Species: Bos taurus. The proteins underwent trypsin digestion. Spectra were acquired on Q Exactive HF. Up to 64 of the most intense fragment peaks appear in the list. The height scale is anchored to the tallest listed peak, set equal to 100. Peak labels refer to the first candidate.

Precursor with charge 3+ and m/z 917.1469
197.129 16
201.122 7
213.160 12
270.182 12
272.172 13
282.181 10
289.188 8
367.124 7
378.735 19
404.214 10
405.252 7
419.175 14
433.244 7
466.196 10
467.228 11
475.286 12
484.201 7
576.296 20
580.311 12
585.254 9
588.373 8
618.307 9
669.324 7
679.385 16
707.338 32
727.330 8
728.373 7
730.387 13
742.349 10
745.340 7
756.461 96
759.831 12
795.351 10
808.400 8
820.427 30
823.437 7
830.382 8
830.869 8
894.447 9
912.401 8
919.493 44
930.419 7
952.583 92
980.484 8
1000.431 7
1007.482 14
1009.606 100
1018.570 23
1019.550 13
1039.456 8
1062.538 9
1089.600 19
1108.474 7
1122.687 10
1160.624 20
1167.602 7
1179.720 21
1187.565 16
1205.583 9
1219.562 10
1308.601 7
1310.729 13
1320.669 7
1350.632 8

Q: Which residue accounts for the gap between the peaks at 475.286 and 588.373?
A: The gap amounts to 113.087; the matching residue is leucine or isoleucine (L/I) at residue mass 113.084.

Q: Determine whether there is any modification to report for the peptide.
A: Yes, this peptide has propionamide on C9 and oxidation on M14.

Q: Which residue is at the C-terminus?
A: K, lysine.

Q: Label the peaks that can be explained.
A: {"y5": 475.286, "y6": 588.373, "y8": 756.461, "y8++": 378.735, "y10": 952.583, "y11": 1009.606, "y12": 1122.687, "y13": 1179.720, "b2": 213.160, "b3": 270.182, "b4": 433.244, "b5": 580.311, "b6": 679.385, "b8": 823.437, "a4": 405.252, "int PV": 197.129, "int IS": 201.122, "int PAI": 282.181, "int VGYF": 467.228}

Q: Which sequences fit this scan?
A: IVGYFVSGC(pam)DPTIM(ox)GIGPVPAISGALK - firm

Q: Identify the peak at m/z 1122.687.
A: m/z: 1122.687 | Ion: y12 | Description: the last 12 residues (IGPVPAISGALK), charge 1+

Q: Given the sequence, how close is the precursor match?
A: Calculated m/z 917.1483 implies an error of -1.5 ppm.